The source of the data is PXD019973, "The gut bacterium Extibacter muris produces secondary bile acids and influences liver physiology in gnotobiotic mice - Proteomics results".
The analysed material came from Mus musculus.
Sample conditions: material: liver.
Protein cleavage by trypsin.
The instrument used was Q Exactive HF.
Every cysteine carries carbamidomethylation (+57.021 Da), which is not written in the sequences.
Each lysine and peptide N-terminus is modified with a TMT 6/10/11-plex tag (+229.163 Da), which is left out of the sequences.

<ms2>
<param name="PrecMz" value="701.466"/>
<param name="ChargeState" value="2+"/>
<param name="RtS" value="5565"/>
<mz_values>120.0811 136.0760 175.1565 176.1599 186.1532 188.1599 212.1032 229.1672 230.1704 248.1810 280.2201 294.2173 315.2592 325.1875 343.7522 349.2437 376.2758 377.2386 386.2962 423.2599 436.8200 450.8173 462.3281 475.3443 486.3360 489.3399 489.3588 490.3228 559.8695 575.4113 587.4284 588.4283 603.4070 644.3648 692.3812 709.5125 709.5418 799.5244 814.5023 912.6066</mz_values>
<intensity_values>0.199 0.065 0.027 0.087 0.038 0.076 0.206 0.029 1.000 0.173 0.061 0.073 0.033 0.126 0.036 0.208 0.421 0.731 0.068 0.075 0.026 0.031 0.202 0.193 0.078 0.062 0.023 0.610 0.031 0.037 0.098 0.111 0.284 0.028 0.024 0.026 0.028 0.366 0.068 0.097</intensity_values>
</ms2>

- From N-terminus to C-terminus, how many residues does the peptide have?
  8 residues in total.

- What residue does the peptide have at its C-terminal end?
  K = lysine.

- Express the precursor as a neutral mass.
  1400.917 Da, which is the difference m/z − 1.00728 multiplied by 2.

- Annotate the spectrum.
  y1 (376.2758) | y2 (475.3443) | y3 (588.4283) | y5 (799.5244) | y6 (912.6066) | b1 (377.2386) | b2 (490.3228) | b3 (603.4070) | b5 (814.5023) | a1 (349.2437) | a2 (462.3281) | a3 (575.4113) | int PN (212.1032) | int IPN (325.1875) | imm. F (120.0811) | cleaved tag (230.1704)

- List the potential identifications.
  FIIPNIVK (0.99)